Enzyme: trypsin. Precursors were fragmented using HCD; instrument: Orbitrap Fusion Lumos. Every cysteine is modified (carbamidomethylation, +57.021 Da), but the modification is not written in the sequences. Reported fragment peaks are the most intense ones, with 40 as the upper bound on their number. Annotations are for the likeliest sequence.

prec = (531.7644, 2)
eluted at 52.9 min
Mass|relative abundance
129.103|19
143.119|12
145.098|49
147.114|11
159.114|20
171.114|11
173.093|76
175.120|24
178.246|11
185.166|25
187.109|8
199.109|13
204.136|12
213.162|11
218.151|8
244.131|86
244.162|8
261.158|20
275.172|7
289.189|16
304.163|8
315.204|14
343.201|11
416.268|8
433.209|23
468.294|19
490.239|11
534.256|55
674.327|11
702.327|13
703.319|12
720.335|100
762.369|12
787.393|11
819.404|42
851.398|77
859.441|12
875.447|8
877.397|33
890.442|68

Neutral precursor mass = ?
1061.514 Da [(m/z − 1.00728) × 2].

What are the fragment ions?
129.103 y1-H2O; 143.119 int(AV-CO); 145.098 a2; 147.114 y1; 171.114 int(AV); 173.093 b2; 244.131 b3; 261.158 y2; 315.204 a4; 343.201 b4; 433.209 y4; 534.256 y5; 702.327 y6-H2O; 720.335 y6; 819.404 y7; 890.442 y8

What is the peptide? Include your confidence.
{"TAAVWTGDNK": "99%"}

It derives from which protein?
Glycoside hydrolase family 31 N-terminal domain-containing protein (aagr-4, O17352), residues 563 to 572.

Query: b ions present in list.
b2, b3 and b4.

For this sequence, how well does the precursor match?
The calculated m/z is 531.7644, so the error is +0.1 ppm.

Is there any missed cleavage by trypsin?
The peptide contains none.